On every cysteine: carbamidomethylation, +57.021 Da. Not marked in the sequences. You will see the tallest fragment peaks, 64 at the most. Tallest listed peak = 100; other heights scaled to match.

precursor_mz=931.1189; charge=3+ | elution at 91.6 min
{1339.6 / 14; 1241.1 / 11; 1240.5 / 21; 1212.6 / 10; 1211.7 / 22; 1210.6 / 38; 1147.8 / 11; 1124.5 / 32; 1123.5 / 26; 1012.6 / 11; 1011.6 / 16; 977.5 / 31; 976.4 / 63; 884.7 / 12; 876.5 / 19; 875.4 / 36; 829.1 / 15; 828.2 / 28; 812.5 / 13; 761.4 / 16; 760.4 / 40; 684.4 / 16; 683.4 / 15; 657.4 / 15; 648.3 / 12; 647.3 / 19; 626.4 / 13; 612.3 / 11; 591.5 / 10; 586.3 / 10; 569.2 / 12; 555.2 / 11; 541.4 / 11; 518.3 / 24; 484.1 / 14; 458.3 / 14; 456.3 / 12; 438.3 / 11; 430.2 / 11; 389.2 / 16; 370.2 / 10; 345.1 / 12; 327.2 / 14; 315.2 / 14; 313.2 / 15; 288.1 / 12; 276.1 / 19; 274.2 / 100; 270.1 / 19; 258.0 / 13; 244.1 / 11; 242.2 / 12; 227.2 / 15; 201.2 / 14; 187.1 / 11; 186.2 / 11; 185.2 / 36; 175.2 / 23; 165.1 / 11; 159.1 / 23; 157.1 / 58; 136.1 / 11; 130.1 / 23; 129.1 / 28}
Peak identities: y2 (274.2) | y8 (976.4) | a2 or y1-H2O (157.1) | y6 (760.4) | y10 (1210.6) | b2 (185.2) | y7 (875.4) | b11 (1124.5) | y8 13C (977.5) | y9 (1123.5) | y4 (518.3) | imm W (159.1) | y1 (175.2) | y7 13C (876.5) | y5 (647.3) | y17(2+) (1011.6) | y6 13C (761.4) | y3 (389.2) | b7 (657.4) | b3 (313.2) | y11 (1339.6) | y7(2+) (438.3) | b4 (370.2)
Leading candidate: AIQGETGIKPEWAAESFTDLEEDVR (prob. 99%)
Modified residues: none; Precursor mass error: +0.0 ppm; Explained intensity: 54%; Bond coverage: 17 of 24; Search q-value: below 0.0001; Taxon: Mycolicibacterium smegmatis; Observed mass: 2790.335 Da; Stretches of unproven order: A1-I2, E5-G7, K9-E11, W12-A14

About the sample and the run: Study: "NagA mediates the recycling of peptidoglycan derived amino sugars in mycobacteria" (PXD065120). Source organism: Mycolicibacterium smegmatis. Recorded for this sample: material: whole cells; medium: Middlebrook 7H9; time: mid-exponential phase (OD600 0.8); genotype: nagA deletion mutant. The peptides come from proteins digested with trypsin. The mass spectrometer was Orbitrap Fusion. Expect fragment mass errors of up to 0.5 m/z.